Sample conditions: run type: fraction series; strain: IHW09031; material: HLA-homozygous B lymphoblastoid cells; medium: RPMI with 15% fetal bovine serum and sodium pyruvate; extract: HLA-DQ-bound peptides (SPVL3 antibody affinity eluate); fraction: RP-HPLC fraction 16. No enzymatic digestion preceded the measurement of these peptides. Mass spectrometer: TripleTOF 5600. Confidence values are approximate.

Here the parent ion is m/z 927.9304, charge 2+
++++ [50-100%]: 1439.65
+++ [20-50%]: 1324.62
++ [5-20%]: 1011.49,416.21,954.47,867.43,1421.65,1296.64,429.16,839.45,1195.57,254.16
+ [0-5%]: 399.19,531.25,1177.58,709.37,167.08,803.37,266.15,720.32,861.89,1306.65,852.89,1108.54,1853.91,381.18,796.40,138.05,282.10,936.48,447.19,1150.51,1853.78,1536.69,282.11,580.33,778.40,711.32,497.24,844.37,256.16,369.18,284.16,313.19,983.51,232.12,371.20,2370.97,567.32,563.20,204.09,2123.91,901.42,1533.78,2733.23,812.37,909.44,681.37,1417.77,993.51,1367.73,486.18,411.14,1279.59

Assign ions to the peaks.
y2 at 232.12; y4 at 416.21; y5 at 531.25; y8 at 844.37; b2 at 254.16; b6 at 580.33; b7 at 709.37; b8 at 796.40; b9 at 867.43; b10 at 954.47; b11 at 1011.49; b12 at 1108.54; b13 at 1195.57; b14 at 1324.62; b15 at 1439.65; b15++ at 720.32; b16 at 1536.69; b17++ at 812.37; b18++ at 861.89; y4-NH3 at 399.19; b8-H2O at 778.40; b11-H2O++ at 497.24; b13-H2O at 1177.58; b15-H2O at 1421.65; b15-H2O++ at 711.32; b17-H2O++ at 803.37; b18-H2O++ at 852.89; a7 at 681.37; a9 at 839.45; int(PSV-H2O) at 266.15; int(PSV) at 284.16; int(PSED) at 429.16

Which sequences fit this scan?
#1 RPGPTAESASGPSEDPSVN - confident, 99%

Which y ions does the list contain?
y2, y4, y5 and y8.

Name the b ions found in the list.
b2, b6, b7, b8, b9, b10, b11, b12, b13, b14, b15, b16, b17 and b18.